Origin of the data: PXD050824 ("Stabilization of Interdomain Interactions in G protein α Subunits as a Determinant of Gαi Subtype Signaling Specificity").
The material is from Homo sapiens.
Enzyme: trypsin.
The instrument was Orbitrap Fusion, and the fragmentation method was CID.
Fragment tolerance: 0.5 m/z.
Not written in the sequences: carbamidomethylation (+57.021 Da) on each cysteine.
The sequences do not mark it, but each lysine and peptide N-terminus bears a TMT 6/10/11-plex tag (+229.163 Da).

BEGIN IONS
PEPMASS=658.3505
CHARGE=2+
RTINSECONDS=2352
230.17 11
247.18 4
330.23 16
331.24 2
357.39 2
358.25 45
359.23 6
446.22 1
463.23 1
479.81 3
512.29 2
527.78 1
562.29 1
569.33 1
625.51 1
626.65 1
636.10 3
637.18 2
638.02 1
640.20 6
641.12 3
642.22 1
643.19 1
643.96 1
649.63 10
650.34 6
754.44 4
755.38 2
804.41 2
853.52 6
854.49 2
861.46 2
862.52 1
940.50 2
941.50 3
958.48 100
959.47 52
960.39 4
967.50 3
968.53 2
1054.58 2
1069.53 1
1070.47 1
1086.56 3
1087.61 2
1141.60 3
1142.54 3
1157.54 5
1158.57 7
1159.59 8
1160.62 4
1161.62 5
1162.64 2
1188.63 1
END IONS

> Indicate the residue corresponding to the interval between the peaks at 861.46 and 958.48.
They sit 97.02 apart, and that matches proline (P) (residue mass 97.05).

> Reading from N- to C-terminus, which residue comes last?
R = arginine.

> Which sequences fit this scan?
1) QPGGGQVNSSR (99%)

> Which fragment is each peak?
330.23 → a1
358.25 → b1
359.23 → b1 isotope
463.23 → y4
479.81 → y10++
649.63 → parent-H2O++
754.44 → b6
755.38 → b6 isotope
853.52 → b7
854.49 → b7 isotope
861.46 → y9
862.52 → y9 isotope
941.50 → y10-NH3
958.48 → y10
959.47 → y10 isotope
967.50 → b8
968.53 → b8 isotope
1054.58 → b9
1141.60 → b10

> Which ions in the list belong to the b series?
b1, b6, b7, b8, b9 and b10.

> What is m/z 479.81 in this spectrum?
m/z 479.81 represents y10++, namely the last 10 residues (PGGGQVNSSR), charge 2+.

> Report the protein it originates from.
mRNA decay activator protein ZFP36L1 (ZFP36L1, Q07352), residues 104 to 114.

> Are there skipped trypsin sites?
No.